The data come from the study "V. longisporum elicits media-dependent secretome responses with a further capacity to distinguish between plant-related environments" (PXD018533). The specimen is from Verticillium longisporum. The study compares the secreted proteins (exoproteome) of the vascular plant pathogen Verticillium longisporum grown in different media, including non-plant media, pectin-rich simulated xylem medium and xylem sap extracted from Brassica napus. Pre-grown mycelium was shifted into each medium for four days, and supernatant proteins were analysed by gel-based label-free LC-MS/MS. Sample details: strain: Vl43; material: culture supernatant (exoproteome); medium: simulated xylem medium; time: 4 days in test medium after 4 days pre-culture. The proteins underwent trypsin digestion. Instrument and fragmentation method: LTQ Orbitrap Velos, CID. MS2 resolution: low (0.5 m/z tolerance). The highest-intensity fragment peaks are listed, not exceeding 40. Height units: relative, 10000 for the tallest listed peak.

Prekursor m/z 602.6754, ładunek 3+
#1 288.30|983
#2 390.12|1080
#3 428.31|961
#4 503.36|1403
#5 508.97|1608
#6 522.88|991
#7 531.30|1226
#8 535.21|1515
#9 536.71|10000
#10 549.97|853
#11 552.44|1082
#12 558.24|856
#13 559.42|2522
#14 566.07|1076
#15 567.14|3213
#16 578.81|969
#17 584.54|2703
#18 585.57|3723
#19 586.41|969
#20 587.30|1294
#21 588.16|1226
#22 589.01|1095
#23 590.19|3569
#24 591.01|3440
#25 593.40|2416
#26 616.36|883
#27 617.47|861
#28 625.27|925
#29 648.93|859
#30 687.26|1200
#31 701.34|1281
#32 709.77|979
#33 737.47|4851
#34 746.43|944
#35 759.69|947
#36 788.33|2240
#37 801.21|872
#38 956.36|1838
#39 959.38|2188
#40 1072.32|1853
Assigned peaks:
| m/z | ion |
|---|---|
| 288.30 | y2 +LR |
| 552.44 | y4 +YT |
| 737.47 | y6 +GQ |
| 428.31 | b5 |
| 701.34 | b8 +VSS |
| 956.36 | b11 +ALA |
| 709.77 | b15^2 |
| 508.97 | y9-H2O^2 |
| 535.21 | b12^2 or y4-NH3 |
Putative peptide: ATGVVVSSALALGQYTLR
Estimated probability: 0.90
Mods: none
Chemical formula: C80H136N22O25
Calculated monoisotopic mass: 1805.0047 Da
Precursor mass error: -0.2 ppm
Bonds covered: 7 of 17
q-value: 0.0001
Neutral mass: 1805.004 Da
Order taken from the database: A1-V5, V6-S8, A9-A11, G13-Q14, L17-R18